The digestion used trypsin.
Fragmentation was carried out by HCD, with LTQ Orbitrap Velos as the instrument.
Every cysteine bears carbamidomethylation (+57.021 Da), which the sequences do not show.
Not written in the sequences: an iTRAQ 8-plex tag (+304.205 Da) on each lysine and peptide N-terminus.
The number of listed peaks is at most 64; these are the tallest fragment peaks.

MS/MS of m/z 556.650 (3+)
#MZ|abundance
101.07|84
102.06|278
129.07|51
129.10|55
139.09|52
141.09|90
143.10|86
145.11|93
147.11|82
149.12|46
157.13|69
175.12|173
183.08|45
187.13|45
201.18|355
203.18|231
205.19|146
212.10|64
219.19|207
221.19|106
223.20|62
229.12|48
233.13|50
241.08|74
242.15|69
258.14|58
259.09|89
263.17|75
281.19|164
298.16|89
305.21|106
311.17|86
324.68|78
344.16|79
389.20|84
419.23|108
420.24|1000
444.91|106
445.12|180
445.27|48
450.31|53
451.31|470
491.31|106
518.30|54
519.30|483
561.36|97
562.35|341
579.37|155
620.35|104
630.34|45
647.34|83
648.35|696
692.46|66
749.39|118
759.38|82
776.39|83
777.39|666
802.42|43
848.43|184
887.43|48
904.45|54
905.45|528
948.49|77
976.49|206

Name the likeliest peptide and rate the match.
DVEEAGALQK [very strong, 99%]

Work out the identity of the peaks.
y1	451.31
y2	579.37
y3	692.46
b1	420.24
b2	519.30
b3	648.35
b4	777.39
b5	848.43
b6	905.45
b7	976.49
y2-H2O	561.36
y2-NH3	562.35
b3-H2O	630.34
b4-H2O	759.38
b6-H2O	887.43
a2	491.31
a3	620.35
a4	749.39
a7	948.49
AG internal	129.07
VE internal	229.12
EE-H2O internal	241.08
LQ internal	242.15
EE internal	259.09
Imm-Q	101.07
Imm-E	102.06
whole tag	305.21

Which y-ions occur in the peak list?
y1, y2 and y3.

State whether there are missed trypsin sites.
There are none.

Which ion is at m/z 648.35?
m/z 648.35 represents b3, namely the first 3 residues (DVE), charge 1+.

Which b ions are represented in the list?
b1, b2, b3, b4, b5, b6 and b7.